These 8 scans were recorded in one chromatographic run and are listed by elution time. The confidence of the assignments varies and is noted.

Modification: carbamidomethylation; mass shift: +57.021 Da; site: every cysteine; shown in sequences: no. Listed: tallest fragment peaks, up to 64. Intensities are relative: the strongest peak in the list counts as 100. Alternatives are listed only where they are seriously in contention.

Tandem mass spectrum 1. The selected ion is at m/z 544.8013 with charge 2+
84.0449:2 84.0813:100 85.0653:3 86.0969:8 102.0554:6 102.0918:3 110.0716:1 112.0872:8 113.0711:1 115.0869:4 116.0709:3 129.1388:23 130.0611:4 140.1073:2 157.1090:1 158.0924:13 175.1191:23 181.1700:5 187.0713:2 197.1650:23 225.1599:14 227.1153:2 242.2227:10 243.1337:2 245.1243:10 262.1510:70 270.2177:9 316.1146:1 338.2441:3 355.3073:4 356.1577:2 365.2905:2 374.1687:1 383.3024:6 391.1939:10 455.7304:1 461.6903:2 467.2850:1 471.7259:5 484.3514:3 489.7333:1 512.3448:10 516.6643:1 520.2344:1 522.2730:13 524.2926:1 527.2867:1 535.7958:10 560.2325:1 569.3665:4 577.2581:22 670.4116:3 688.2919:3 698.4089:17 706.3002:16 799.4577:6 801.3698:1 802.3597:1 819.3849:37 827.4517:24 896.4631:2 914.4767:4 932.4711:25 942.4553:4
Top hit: (+28.03)-KLLEGEESR
Probability: 80%
Also possible: K(+28.03)LLEGEESR (10%)
Localization is not certain.
Peak identities, taking the likeliest candidate:
84.0449 immonium E-H2O
84.0813 immonium K-NH3
86.0969 immonium L/I
102.0554 immonium E
112.0872 immonium R-NH3
129.1388 a1+
157.1090 y1-H2O+
158.0924 y1-NH3+
175.1191 y1+
187.0713 internal EG
242.2227 a2+
243.1337 internal LE
245.1243 y2-NH3+
262.1510 y2+
270.2177 b2+
316.1146 internal EGE
355.3073 a3+
365.2905 b3-H2O+
374.1687 y3-NH3+
383.3024 b3+
391.1939 y3+
484.3514 a4+
512.3448 b4+
520.2344 y4+
535.7958 parent-H2O++
560.2325 y5-NH3+
569.3665 b5+
577.2581 y5+
670.4116 a6+
688.2919 y6-H2O+
698.4089 b6+
706.3002 y6+
799.4577 a7+
801.3698 y7-H2O+
802.3597 y7-NH3+
819.3849 y7+
827.4517 b7+
914.4767 b8+
932.4711 y8+

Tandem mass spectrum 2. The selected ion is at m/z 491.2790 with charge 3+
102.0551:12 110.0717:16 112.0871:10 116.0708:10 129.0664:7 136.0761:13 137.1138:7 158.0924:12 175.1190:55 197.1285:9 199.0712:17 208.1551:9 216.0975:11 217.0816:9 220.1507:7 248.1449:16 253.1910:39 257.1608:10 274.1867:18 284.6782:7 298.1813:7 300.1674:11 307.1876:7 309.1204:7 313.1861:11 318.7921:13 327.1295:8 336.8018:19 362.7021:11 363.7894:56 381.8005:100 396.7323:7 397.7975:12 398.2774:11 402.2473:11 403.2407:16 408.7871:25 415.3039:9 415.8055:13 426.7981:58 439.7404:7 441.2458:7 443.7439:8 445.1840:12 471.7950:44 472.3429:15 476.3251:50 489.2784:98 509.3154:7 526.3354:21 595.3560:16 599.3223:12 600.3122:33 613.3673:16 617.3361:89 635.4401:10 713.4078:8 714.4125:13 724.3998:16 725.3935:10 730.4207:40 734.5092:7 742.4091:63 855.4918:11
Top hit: LK(+28.03)QQSELQSQVR
Probability: 85%
Also possible: other (15%)
Calculated monoisotopic mass: 1470.8154 Da
Residues the ladder does not order: L1-Q3
Peak identities:
102.0551 immonium E
112.0871 immonium R-NH3
158.0924 y1-NH3+
175.1190 y1+
199.0712 internal SE-H2O
216.0975 internal QS
217.0816 internal SE
253.1910 b2-NH3+
257.1608 y2-NH3+
274.1867 y2+
298.1813 b5-H2O++
300.1674 y5-H2O++
307.1876 b5++
362.7021 b6-H2O++
398.2774 b3+
402.2473 y3+
489.2784 y4+
526.3354 b4+
595.3560 b5-H2O+
599.3223 y5-H2O+
600.3122 y5-NH3+
613.3673 b5+
617.3361 y5+
714.4125 a6+
724.3998 b6-H2O+
730.4207 y6+
742.4091 b6+
855.4918 b7+

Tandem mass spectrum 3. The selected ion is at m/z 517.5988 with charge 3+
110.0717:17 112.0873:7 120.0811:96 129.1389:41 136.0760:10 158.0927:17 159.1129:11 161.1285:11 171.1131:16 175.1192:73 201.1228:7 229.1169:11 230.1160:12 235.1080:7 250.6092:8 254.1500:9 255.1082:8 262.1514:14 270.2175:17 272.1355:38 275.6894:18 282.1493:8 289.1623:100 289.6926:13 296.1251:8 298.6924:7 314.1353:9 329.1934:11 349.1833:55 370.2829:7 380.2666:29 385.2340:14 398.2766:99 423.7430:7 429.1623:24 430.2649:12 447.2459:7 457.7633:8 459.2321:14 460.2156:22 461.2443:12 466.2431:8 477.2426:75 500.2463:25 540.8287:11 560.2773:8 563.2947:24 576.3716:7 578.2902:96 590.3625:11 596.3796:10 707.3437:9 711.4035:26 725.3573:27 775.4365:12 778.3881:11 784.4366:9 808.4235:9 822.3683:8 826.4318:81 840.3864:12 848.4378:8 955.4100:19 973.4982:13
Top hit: K(+28.03)LQPTDDFTQSSR
Probability: 90%
Calculated monoisotopic mass: 1549.7736 Da
Residues the ladder does not order: K1-L2, P4-T5
Peak identities:
112.0873 immonium R-NH3
120.0811 immonium F
129.1389 a1+
158.0927 y1-NH3+
175.1192 y1+
230.1160 internal TQ
262.1514 y2+
270.2175 b2+
296.1251 internal PTD-H2O
298.6924 b5++
314.1353 internal PTD
349.1833 y3+
370.2829 a3+
380.2666 b3-H2O+
398.2766 b3+
429.1623 internal PTDD
459.2321 y4-H2O+
460.2156 y4-NH3+
477.2426 y4+
560.2773 y5-H2O+
578.2902 y5+
596.3796 b5+
707.3437 y6-H2O+
711.4035 b6+
725.3573 y6+
808.4235 b7-H2O+
822.3683 y7-H2O+
826.4318 b7+
840.3864 y7+
955.4100 y8+
973.4982 b8+

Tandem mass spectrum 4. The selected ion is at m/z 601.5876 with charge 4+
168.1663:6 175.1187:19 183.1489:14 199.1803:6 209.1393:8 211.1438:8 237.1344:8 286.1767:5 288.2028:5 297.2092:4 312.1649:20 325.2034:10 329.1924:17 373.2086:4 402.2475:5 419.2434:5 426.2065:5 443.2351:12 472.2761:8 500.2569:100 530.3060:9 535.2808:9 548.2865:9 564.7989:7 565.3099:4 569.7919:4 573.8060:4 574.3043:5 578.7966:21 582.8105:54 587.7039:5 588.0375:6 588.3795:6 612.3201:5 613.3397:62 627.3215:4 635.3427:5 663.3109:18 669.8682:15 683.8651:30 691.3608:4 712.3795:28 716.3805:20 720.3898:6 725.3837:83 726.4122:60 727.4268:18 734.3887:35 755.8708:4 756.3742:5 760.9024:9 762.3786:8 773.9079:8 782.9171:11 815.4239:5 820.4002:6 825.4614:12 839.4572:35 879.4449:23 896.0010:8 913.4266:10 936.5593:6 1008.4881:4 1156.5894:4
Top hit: K(+28.03)SEVYYDK(+28.03)SPLTPILLGNPGR
Probability: 75%
Also possible: (+28.03)-KSEVYYDK(+28.03)SPLTPILLGNPGR (10%); other (15%)
Localization is not certain.
Peak identities, taking the likeliest candidate:
175.1187 y1+
183.1489 internal PL-CO
211.1438 internal PL
312.1649 y3-NH3+
329.1924 y3+
373.2086 b3+
426.2065 y4-NH3+
443.2351 y4+
472.2761 b4+
500.2569 y5+
535.2808 b8++
569.7919 b9-H2O++
578.7966 b9++
613.3397 y6+
627.3215 b10++
635.3427 b5+
683.8651 b11++
725.3837 b12-H2O++
734.3887 b12++
773.9079 b13-H2O++
782.9171 b13++
839.4572 b14++
896.0010 b15++
913.4266 b7+
936.5593 y9+
1156.5894 b9+

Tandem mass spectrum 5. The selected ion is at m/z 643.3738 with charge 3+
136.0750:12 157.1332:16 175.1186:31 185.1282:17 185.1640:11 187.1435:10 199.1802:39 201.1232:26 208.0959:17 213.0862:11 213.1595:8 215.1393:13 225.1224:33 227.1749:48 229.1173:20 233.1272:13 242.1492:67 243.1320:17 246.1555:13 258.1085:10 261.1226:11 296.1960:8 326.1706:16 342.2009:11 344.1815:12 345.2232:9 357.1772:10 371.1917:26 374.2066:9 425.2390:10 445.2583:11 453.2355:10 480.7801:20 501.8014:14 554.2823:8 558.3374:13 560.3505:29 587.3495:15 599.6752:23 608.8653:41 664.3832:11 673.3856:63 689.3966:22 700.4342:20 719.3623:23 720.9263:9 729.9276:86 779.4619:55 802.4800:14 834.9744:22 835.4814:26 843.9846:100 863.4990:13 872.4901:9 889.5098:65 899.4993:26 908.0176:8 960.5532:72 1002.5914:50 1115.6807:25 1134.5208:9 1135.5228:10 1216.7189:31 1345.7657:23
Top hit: LQEVIETLLSLEK(+28.03)QTR
Probability: 85%
Also possible: other (15%)
Calculated monoisotopic mass: 1927.0990 Da
Residues the ladder does not order: K13-T15
Peak identities:
175.1186 y1+
185.1640 internal VI-CO
187.1435 internal TL-CO
199.1802 internal LL-CO
201.1232 internal LS
213.1595 internal VI
215.1393 internal TL
225.1224 b2-NH3+
227.1749 internal LL
229.1173 internal EV
242.1492 b2+
243.1320 internal IE
258.1085 internal QE
326.1706 internal IET-H2O
342.2009 internal EVI
344.1815 internal IET
357.1772 internal QEV
371.1917 b3+
445.2583 y7++
453.2355 b4-NH3+
501.8014 y8++
558.3374 y9++
560.3505 y4+
608.8653 y10++
664.3832 y11-H2O++
673.3856 y11++
689.3966 y5+
720.9263 y12-H2O++
729.9276 y12++
779.4619 y13++
802.4800 y6+
834.9744 y14-H2O++
835.4814 y14-H2O++ M+1
843.9846 y14++
872.4901 y7-NH3+
889.5098 y7+
899.4993 y15-NH3++
908.0176 y15++
1002.5914 y8+
1115.6807 y9+
1216.7189 y10+
1345.7657 y11+

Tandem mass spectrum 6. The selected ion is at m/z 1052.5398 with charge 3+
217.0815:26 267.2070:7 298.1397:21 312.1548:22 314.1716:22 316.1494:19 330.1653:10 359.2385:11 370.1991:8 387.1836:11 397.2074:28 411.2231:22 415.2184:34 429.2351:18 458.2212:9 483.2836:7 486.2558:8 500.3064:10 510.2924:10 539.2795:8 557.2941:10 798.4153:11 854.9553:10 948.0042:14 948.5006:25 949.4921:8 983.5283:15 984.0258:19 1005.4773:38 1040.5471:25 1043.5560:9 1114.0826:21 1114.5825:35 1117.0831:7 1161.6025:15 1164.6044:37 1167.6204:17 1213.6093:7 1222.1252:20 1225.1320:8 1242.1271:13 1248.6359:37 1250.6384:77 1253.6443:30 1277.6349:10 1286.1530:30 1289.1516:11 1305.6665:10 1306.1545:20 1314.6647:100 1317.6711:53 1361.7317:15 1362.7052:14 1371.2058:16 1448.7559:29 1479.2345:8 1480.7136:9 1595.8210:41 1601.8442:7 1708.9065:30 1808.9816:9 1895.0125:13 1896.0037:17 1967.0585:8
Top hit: VVDTLGAGDTFNASVIFSLSK(+28.03)GNSMQEALR
Probability: 90%
Calculated monoisotopic mass: 3154.5969 Da
Residues the ladder does not order: S14-V15, G22-E27, A28-R30
Peak identities:
217.0815 internal DT
298.1397 internal VDT-H2O
312.1548 internal DTL-H2O
314.1716 b3+
316.1494 internal VDT
330.1653 internal DTL
359.2385 y3+
397.2074 b4-H2O+
415.2184 b4+
429.2351 internal VDTL
510.2924 b5-H2O+
798.4153 y14++
854.9553 y15++
948.0042 y17++
948.5006 y17++ M+1
983.5283 y18++
984.0258 y18++ M+1
1005.4773 y9+
1040.5471 y19++
1114.0826 y20++
1114.5825 y20++ M+1
1161.6025 y10+
1164.6044 y21++
1213.6093 y22-NH3++
1222.1252 y22++
1242.1271 y23-NH3++
1248.6359 y11+
1250.6384 y23++
1277.6349 y24-NH3++
1286.1530 y24++
1305.6665 y25-H2O++
1306.1545 y25-NH3++
1314.6647 y25++
1361.7317 y12+
1362.7052 y26-NH3++
1371.2058 y26++
1448.7559 y13+
1479.2345 y28++
1595.8210 y14+
1708.9065 y15+
1895.0125 y17+
1896.0037 y17+ M+1

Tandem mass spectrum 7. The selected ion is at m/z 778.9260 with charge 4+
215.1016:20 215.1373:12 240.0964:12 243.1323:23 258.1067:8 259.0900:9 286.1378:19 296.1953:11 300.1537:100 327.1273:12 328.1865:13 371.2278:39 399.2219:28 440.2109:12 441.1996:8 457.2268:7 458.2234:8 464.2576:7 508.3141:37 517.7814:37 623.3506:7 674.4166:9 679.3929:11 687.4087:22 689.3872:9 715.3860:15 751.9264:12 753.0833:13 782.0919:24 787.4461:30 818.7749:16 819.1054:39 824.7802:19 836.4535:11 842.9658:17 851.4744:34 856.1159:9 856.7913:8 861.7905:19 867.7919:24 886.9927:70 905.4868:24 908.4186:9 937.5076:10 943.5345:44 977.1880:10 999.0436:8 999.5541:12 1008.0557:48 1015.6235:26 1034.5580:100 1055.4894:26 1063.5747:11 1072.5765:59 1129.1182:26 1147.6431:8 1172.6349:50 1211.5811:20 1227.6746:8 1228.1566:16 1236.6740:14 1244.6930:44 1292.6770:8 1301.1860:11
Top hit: LADVLEQSLEELAQAESK(+28.03)DQGK(+28.03)TLTLAR
Probability: 85%
Also possible: other (15%)
Calculated monoisotopic mass: 3111.6663 Da
Residues the ladder does not order: L1-D3, S17-D19, Q20-K22, T23-R28
Peak identities:
215.1016 internal DV
215.1373 internal TL
240.0964 internal EQ-H2O
243.1323 internal LE
258.1067 internal EQ
259.0900 internal EE
286.1378 internal ADV
300.1537 b3+
328.1865 internal DVL
371.2278 a4+
399.2219 b4+
457.2268 internal DVLE
458.2234 internal LEQS
508.3141 y9++
674.4166 y6+
687.4087 y12++
715.3860 y19+++
751.9264 y13++
753.0833 y20+++
782.0919 y21+++
787.4461 y14++
824.7802 y22+++
842.9658 y15-NH3++
851.4744 y15++
867.7919 y23+++
886.9927 y16++
905.4868 y24+++
943.5345 y17++
999.0436 y18-H2O++
999.5541 y18-H2O++ M+1
1008.0557 y18++
1015.6235 y9+
1063.5747 y19-H2O++
1072.5765 y19++
1129.1182 y20++
1172.6349 y21++
1228.1566 y22-NH3++
1236.6740 y22++
1292.6770 y23-NH3++
1301.1860 y23++

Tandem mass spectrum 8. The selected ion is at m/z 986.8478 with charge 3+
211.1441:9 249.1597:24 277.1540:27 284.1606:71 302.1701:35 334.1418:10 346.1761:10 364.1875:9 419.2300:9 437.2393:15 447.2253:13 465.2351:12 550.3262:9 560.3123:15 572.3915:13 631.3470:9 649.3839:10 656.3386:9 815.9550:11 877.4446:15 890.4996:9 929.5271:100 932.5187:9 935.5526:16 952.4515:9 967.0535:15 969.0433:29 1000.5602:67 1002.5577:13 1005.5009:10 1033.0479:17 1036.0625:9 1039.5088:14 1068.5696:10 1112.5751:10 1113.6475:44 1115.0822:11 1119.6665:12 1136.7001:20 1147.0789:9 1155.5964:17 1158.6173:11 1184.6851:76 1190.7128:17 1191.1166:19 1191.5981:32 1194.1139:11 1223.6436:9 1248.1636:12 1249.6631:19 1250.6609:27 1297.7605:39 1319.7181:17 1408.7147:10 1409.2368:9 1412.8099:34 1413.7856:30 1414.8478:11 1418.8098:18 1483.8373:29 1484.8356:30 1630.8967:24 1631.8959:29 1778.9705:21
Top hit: TSLYLASSASAEFFADIALAPMEAAK(+28.03)VR
Probability: 85%
Also possible: other (15%)
Calculated monoisotopic mass: 2957.5208 Da
Residues the ladder does not order: T1-L3, S10-F13, P21-E23, A24-R28
Peak identities:
249.1597 internal LY-CO
277.1540 internal LY
284.1606 b3-H2O+
302.1701 b3+
334.1418 internal FAD
346.1761 internal SLY-H2O
364.1875 internal SLY
437.2393 a4+
447.2253 b4-H2O+
465.2351 b4+
560.3123 b5-H2O+
572.3915 y5+
631.3470 b6-H2O+
649.3839 y12++
815.9550 y15++
929.5271 y8+
1000.5602 y9+
1033.0479 y19++
1068.5696 y20++
1113.6475 y10+
1147.0789 y22-NH3++
1155.5964 y22++
1184.6851 y11+
1191.1166 y23++
1297.7605 y12+
1412.8099 y13+
1483.8373 y14+
1484.8356 y14+ M+1
1630.8967 y15+
1631.8959 y15+ M+1

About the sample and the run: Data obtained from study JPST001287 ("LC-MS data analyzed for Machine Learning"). The biological material was derived from Mus musculus. Method study using machine learning to classify true peptide chromatographic peaks versus noise in LC-MS/MS data. Tryptic digests of a single mouse liver were analysed unlabelled for algorithm training and evaluation, and as a 1:1 mixture of light and heavy dimethyl-labelled peptides for a quantitative test. Experimental condition: strain: C57BL/6; material: liver; health: healthy adult male; extract: tryptic and Lys-C peptides; mix: light and heavy dimethyl-labelled liver digest 1:1. Proteolysis was carried out with trypsin. Instrument: Q Exactive.